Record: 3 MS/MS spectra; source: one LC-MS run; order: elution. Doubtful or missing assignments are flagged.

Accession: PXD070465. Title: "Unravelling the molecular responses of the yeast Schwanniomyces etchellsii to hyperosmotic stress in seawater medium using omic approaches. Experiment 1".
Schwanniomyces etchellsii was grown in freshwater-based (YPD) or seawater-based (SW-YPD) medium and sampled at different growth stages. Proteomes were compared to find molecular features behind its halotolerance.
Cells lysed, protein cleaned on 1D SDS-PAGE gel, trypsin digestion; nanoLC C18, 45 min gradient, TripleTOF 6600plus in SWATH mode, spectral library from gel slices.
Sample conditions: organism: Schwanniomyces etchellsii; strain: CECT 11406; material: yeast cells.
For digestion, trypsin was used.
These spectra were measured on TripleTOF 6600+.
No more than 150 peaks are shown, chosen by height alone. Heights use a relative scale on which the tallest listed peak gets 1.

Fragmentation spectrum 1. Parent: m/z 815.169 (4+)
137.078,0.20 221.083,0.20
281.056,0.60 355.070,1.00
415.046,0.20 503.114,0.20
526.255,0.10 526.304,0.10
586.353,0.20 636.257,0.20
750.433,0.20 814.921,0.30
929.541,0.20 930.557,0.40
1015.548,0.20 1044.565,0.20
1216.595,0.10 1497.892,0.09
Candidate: TNPDELTDEEIERFAILNIDPDSITIKR [low, 60%]
Assigned peaks:
929.541,y_8+
1044.565,y_9+
1497.892,y_13+

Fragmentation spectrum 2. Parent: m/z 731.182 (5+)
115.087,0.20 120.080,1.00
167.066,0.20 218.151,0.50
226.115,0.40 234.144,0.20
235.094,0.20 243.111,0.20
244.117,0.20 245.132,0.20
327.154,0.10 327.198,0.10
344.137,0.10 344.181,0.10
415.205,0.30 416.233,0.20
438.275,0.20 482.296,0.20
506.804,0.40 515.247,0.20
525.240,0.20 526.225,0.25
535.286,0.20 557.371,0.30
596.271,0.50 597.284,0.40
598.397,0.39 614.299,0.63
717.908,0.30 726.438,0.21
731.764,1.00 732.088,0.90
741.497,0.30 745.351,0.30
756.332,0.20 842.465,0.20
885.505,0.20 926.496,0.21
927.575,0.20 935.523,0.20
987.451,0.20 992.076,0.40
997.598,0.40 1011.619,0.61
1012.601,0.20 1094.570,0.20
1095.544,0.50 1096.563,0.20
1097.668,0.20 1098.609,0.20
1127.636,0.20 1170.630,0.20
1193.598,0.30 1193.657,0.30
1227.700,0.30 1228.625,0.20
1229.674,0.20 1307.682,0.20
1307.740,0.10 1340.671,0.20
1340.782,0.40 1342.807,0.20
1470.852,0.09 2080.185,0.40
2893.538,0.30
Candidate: QATGGQAFPQLVFDHWAVLSGDVTDPTSKPGIIAK [low, 60%]
Assigned peaks:
120.080,Imm-F
218.151,y_2+
243.111,int GGQ
438.275,int PQLV
525.240,b_6-H2O+
526.225,b_6-NH3+
596.271,b_7-H2O+
598.397,y_6+
614.299,b_7+
926.496,y_19-NH3++
1011.619,y_10+
1227.700,y_12+

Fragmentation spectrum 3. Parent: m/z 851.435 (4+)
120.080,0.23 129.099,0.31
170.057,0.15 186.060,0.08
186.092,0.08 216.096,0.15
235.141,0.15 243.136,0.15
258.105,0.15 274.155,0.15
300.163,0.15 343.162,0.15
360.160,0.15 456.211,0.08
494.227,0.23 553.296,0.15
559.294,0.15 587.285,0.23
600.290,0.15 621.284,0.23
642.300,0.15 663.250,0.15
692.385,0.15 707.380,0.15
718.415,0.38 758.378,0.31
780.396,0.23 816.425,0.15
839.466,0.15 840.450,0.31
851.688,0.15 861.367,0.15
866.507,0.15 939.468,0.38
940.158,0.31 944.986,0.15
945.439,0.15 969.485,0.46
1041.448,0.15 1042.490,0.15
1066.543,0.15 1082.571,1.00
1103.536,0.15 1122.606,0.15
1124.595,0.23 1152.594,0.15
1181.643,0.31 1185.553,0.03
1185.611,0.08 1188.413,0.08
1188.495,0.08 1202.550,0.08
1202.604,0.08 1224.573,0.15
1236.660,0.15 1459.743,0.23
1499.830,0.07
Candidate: VGEGPFPTEQLNEVGEKLQDIGAEFGVTTGRK [low, 60%]
Assigned peaks:
120.080,Imm-F
343.162,b_4+
456.211,int PTEQ
553.296,y_11-NH3++
559.294,a_6+
587.285,b_6+
718.415,y_7+
939.468,y_26+++
944.986,y_18-NH3++
1042.490,b_10+
1122.606,y_11+
1124.595,y_21++
1236.660,y_23-NH3++